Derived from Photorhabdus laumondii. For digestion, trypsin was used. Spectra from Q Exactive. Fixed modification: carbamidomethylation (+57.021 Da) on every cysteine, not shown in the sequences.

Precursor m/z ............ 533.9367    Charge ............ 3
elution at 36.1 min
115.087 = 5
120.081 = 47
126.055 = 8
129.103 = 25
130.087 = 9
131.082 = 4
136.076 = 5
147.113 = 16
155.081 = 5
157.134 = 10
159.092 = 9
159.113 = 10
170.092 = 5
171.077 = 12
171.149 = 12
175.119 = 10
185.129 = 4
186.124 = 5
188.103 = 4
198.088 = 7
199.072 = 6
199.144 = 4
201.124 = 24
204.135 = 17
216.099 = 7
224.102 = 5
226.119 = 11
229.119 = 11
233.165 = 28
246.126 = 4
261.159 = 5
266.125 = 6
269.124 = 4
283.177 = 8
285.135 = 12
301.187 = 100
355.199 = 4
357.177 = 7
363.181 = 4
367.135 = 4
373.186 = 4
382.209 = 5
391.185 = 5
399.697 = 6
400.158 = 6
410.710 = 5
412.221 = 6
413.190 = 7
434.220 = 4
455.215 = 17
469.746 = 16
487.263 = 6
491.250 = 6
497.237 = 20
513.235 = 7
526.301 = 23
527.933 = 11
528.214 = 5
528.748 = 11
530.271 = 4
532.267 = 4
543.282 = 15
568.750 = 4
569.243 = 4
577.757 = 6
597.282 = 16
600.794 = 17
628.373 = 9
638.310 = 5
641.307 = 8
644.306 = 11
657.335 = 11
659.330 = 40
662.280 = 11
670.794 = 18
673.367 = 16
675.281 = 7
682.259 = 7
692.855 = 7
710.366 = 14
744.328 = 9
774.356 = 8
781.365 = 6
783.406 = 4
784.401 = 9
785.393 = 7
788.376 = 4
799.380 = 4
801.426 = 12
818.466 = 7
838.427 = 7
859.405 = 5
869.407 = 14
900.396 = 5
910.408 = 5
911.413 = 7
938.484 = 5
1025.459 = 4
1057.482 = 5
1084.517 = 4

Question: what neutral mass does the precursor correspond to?
Result 1598.788 Da; calc: (m/z − 1.00728) × 3.

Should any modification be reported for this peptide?
No modifications to list.

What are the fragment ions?
147.113 y1
204.135 y2
301.187 y3
526.301 y5
673.367 y6
801.426 y7
938.484 y8
469.746 y8^2
543.282 y9^2
600.794 y10^2
657.335 y11^2
692.855 y12^2
491.250 y13^3
216.099 b2
799.380 b7
129.103 y1-18
130.087 y1-17
186.124 y2-18
283.177 y3-18
412.221 y4-17
784.401 y7-17
198.088 b2-18
199.072 b2-17
269.124 b3-18
382.209 b4-18
497.237 b5-18
644.306 b6-18
781.365 b7-18
391.185 b7-18^2
910.408 b8-17
455.215 b8-18^2
1057.482 b9-17
528.748 b9-18^2
641.307 b11-18^2
188.103 a2
527.933 precursor-18^3
155.081 internal-PG
157.134 internal-AL-28
185.129 internal-AL
226.119 internal-PQ
266.125 internal-HQ
285.135 internal-FH
373.186 internal-QFP
400.158 internal-DFH
413.190 internal-FHQ
528.214 internal-DFHQ
120.081 immonium F
785.393 y7-17 M+1

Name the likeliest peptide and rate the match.
QSALDFHQFPQPGK
Assignment confidence: secure
Probable second peptide in the scan: DLQIYMQR, charge 2, m/z 533.77; its peaks: y1 175.119, b2 229.119, b3 357.177, y3 434.220, y4 597.282, y5 710.366, y6 838.427